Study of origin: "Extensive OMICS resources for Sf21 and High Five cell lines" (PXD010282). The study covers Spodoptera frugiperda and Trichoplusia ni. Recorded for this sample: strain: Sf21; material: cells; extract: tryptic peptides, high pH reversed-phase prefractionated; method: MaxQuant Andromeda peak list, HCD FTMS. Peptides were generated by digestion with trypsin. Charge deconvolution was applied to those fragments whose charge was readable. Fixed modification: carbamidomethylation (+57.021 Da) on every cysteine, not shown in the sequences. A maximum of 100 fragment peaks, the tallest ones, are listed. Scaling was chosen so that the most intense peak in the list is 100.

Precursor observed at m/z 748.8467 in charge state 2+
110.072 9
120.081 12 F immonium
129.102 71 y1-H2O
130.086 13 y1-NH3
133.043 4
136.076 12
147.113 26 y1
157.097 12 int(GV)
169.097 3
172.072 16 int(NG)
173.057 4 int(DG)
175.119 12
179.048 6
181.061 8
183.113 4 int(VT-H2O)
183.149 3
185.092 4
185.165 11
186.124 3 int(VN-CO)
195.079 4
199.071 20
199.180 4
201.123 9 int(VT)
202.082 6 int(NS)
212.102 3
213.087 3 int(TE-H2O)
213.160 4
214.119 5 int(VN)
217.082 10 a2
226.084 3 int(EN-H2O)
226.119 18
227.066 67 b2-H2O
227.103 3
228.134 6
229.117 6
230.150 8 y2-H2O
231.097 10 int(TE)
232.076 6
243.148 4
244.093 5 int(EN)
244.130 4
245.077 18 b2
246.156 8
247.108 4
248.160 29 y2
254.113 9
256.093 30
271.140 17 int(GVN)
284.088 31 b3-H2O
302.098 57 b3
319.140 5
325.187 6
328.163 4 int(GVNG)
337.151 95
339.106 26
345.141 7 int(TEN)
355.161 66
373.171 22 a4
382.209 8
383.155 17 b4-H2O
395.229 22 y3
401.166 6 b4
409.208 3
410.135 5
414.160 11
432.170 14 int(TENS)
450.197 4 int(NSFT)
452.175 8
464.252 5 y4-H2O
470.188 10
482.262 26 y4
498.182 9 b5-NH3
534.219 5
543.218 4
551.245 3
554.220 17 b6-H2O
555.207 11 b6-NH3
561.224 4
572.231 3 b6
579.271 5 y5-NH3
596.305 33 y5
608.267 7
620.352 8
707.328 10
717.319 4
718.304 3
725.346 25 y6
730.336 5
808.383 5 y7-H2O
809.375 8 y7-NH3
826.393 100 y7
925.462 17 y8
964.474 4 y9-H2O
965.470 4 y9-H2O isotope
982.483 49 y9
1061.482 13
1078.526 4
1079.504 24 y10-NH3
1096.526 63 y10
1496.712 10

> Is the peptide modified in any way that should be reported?
No.

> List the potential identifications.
{"EDGVNGVTENSFTK": "99%"}

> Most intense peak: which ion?
Ion y7 is the peak at m/z 826.393: the last 7 residues (TENSFTK), charge 1+.

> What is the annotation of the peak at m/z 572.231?
m/z 572.231 is labelled b6, which refers to the first 6 residues (EDGVNG), charge 1+.

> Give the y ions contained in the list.
y1, y2, y3, y4, y5, y6, y7, y8, y9 and y10.